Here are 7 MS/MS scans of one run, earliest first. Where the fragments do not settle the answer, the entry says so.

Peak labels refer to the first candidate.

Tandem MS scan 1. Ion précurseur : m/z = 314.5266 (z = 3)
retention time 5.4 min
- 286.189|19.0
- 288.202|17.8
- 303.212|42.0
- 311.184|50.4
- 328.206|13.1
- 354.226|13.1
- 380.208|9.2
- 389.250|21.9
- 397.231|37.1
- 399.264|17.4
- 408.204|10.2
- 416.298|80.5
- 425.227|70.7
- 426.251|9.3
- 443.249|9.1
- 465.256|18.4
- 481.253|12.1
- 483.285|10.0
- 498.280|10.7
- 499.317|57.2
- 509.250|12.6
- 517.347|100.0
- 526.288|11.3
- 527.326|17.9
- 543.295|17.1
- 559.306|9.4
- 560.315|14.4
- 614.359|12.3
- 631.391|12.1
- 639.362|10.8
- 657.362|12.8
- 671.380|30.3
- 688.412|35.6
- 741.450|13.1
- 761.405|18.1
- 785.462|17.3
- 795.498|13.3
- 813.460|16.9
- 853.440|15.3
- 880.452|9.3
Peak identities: {"y2": 303.21, "y3": 416.30, "y4": 517.35, "y5": 631.39, "y6": 688.41, "y7": 785.46, "b3": 311.18, "b4": 425.23, "b6": 639.36, "y2-NH3": 286.19, "y5-NH3": 614.36, "y6-NH3": 671.38, "b4-NH3": 408.20, "b5-NH3": 509.25, "a4": 397.23}
Candidate peptides:
#1 RPGNTLRK (secure, 99%)
Mods: none
Error: +1.4 ppm
Cleavages seen: 6 of 7

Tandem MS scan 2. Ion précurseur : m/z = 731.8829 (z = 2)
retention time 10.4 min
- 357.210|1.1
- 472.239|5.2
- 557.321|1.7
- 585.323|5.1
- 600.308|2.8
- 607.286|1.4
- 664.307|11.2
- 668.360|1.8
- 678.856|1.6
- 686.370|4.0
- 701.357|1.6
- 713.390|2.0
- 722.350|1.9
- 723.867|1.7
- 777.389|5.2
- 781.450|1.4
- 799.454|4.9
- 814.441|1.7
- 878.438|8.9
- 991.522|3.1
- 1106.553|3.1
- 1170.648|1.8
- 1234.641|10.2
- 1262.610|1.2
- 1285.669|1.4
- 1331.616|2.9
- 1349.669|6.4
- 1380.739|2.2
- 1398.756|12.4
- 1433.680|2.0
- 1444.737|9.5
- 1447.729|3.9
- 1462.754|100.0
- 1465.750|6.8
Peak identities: {"y5": 607.29, "y6": 664.31, "y7": 777.39, "y8": 878.44, "y9": 991.52, "y10": 1106.55, "y11": 1234.64, "y12": 1349.67, "b3": 357.21, "b4": 472.24, "b5": 585.32, "b6": 686.37, "b7": 799.45, "y6-CH4SO": 600.31, "y7-CH4SO": 713.39, "y8-CH4SO": 814.44, "y11-CH4SO": 1170.65, "y12-CH4SO": 1285.67, "b6-H2O": 668.36, "b7-H2O": 781.45, "p": 1462.75}
Candidate peptides:
#1 LDKDLTIGQM[Oxidation]QGK (secure, 99%)
Mods: oxidation on M10
Error: +1.0 ppm
Cleavages seen: 8 of 12

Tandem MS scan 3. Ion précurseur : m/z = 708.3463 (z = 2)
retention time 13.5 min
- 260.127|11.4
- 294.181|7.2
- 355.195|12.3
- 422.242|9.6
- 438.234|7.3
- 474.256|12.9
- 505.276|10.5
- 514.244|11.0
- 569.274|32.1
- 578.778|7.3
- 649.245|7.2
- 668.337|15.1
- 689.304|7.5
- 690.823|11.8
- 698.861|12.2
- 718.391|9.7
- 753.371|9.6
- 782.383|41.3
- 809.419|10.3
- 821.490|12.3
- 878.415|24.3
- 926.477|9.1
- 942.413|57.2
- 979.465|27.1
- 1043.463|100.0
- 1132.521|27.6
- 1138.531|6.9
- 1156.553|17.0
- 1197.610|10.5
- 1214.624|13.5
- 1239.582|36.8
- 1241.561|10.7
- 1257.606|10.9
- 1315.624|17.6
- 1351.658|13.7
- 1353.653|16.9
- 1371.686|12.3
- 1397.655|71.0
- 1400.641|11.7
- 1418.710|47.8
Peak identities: {"y2": 294.18, "y3": 422.24, "y4": 569.27, "y5": 668.34, "y6": 782.38, "y7": 942.41, "y8": 1043.46, "y9": 1156.55, "y9^2+": 578.78, "y10": 1257.61, "b3": 260.13, "b5": 474.26, "y4-CH4SO": 505.28, "y6-CH4SO": 718.39, "y7-CH4SO": 878.42, "y8-CH4SO": 979.47, "y9-H2O": 1138.53, "y10-H2O": 1239.58, "b4-H2O": 355.20}
Candidate peptides:
#1 TGTLTC[Carbamidomethyl]NVM[Oxidation]QFK (probable, 90%)
Mods: carbamidomethylation on C6 and oxidation on M9
Error: +13.8 ppm
Cleavages seen: 9 of 11

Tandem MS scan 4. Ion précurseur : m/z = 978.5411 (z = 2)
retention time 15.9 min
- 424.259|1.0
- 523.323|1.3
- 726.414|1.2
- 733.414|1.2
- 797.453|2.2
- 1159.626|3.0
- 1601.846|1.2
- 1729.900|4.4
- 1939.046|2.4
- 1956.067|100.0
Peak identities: {"y6": 733.41, "y10": 1159.63, "y15": 1601.85, "y16": 1729.90, "b7": 726.41, "b8": 797.45, "b4-H2O": 424.26, "b5-H2O": 523.32, "p": 1956.07}
Candidate peptides:
#1 LLQSVGQAPESISEKELK (probable, 90%)
Mods: none
Error: +5.2 ppm
Cleavages seen: 5 of 17

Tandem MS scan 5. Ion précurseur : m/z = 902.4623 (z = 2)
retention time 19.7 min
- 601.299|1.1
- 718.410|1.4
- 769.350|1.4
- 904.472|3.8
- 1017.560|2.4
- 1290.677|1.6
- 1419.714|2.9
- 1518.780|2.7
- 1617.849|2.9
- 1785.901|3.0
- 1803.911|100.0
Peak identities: {"y6": 718.41, "y8": 904.47, "y9": 1017.56, "y11": 1290.68, "y12": 1419.71, "y13": 1518.78, "y14": 1617.85, "b7-H2O": 769.35, "p": 1803.91}
Candidate peptides:
#1 ADVVESWIGEKENSLK (probable, 90%)
Mods: none
Error: +2.8 ppm
Cleavages seen: 7 of 15

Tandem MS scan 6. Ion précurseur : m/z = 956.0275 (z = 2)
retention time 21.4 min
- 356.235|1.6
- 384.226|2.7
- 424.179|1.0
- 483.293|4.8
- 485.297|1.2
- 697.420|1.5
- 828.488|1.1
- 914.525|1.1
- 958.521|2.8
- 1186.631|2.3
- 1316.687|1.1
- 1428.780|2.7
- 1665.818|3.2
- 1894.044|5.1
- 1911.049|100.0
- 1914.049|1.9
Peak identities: {"y8": 914.53, "y12": 1186.63, "y14": 1428.78, "b4": 384.23, "b5": 483.29, "p": 1911.05}
Candidate peptides:
#1 AAQLVLEGGTGSHGVFLVR (uncertain, 60%)

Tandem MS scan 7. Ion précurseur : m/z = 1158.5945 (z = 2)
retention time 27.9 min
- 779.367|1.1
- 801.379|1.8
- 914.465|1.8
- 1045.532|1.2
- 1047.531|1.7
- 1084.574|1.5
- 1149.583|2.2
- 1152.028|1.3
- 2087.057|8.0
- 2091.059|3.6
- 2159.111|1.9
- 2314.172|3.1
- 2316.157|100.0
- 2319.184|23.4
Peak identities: {"y7": 779.37, "y20": 2087.06, "b8": 801.38, "b9": 914.47, "b11": 1084.57, "p-H2O^2+": 1149.58, "p": 2316.16}
Candidate peptides:
#1 SAAPVM[Oxidation]DLLGLDAPVAC[Carbamidomethyl]SIANSK (uncertain, 60%)

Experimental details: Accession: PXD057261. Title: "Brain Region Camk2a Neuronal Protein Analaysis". Taxon: Mus musculus. Conditions of this sample: extract: BONCAT-labelled protein enrichment (DBCO beads). Digestion protease: trypsin. Note that the instrument was timsTOF Pro.